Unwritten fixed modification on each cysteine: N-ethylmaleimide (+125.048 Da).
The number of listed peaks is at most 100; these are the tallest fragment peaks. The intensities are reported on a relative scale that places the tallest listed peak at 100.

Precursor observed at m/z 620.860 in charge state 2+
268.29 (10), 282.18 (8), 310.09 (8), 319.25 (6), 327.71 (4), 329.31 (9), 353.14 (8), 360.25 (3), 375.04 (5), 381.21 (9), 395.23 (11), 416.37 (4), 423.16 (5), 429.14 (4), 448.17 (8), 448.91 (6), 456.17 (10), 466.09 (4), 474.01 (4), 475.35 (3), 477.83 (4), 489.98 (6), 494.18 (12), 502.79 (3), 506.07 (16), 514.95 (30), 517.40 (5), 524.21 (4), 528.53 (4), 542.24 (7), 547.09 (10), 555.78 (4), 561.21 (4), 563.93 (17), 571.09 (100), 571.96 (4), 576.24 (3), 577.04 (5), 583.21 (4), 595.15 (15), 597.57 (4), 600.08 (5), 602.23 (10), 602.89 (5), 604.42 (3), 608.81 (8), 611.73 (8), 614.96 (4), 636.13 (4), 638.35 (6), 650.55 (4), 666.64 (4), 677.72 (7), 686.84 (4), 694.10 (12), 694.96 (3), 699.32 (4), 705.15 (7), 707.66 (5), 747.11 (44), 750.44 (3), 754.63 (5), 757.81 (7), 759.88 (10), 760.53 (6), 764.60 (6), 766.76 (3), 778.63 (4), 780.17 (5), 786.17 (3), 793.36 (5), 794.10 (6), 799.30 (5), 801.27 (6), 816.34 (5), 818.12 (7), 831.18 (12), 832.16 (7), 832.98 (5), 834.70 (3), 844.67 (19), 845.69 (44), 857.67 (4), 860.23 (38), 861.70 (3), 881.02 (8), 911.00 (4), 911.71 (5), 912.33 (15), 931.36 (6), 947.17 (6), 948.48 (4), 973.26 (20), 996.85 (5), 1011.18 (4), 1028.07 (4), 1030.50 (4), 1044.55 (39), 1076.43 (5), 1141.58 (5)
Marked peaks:
mz,ion
268.29,b(3)+
353.14,a(4)+
381.21,b(4)+
448.17,y(4)+
466.09,a(5)+
494.18,b(5)+
547.09,y(5)+
571.09,y(11)++
595.15,a(6)+
694.10,b(7)+
694.96,b(7)+ isotope
747.11,y(7)+
793.36,b(8)+
860.23,y(8)+
973.26,y(9)+
1044.55,y(10)+
1076.43,b(11)-H2O+
Peptide matches: {"VPAILEAVEATK": 0.99}
Modifications: none
Molecular formula: C56H97N13O18
Matched intensity: 38%
Bond coverage: 7 of 11
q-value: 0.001
Precursor neutral mass: 1239.705 Da
Order taken from the database: E6-A7, E9-K12

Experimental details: Protein digestion was performed with trypsin. Spectra from Orbitrap Fusion Lumos, fragmentation method CID. Fragment m/z values are accurate only to about 0.5.